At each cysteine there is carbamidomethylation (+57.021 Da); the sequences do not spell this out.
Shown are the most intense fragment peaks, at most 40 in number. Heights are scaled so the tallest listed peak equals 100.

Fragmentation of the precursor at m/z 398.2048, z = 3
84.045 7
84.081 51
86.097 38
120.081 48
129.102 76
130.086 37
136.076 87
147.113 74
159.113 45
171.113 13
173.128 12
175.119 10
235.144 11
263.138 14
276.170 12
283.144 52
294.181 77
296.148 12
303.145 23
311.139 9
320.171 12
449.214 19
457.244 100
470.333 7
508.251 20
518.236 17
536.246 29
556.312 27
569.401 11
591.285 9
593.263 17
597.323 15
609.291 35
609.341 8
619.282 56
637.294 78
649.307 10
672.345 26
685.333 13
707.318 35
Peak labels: imm E-H2O = 84.045, imm K-NH3 = 84.081, imm F = 120.081, y1-H2O = 129.102, y1-NH3 = 130.086, imm Y = 136.076, y1 = 147.113, int(VY-CO) = 235.144, int(VY) = 263.138, y2-H2O = 276.170, int(YF-CO) = 283.144, y2 = 294.181, b2-NH3 = 303.145, int(YF) = 311.139, b2 = 320.171, b3 = 449.214, y3 = 457.244, a4 = 508.251, b4-H2O = 518.236, b4 = 536.246, y4 = 556.312, a5 = 609.291, b5-H2O = 619.282, b5 = 637.294
Candidates:
* YRESTVYFK | 99%
Elemental formula: C56H81N13O16
Calculated mass: 1191.5924 Da
Matched intensity: 78%
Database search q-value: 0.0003
From protein: DUF432 domain-containing protein (NCAV_1319, A0A2K5AS74)
Measured neutral mass: 1191.593 Da

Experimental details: The sample was prepared from Candidatus Nitrosocaldus cavascurensis. The study investigates the subunit composition of the archaeal ammonia monooxygenase (AMO) complex using blue-native PAGE complexome profiling of membrane protein complexes. This dataset covers the thermophilic ammonia-oxidizing archaeon Nitrosocaldus cavascurensis, grown as a bioreactor batch culture; selected gel bands from one membrane preparation were analysed by mass spectrometry. Experimental condition: material: cell membrane fraction; medium: freshwater medium with 1 mM ammonium chloride and 1 mM pyruvate; setting: bioreactor batch culture at 68 °C, pH 7.0; extract: n-dodecyl-beta-D-maltoside solubilized membrane proteins, blue-native PAGE gel bands. Protease: trypsin. Analysis was carried out on Q Exactive HF. The software merged each recognised isotope cluster into one peak at charge 1.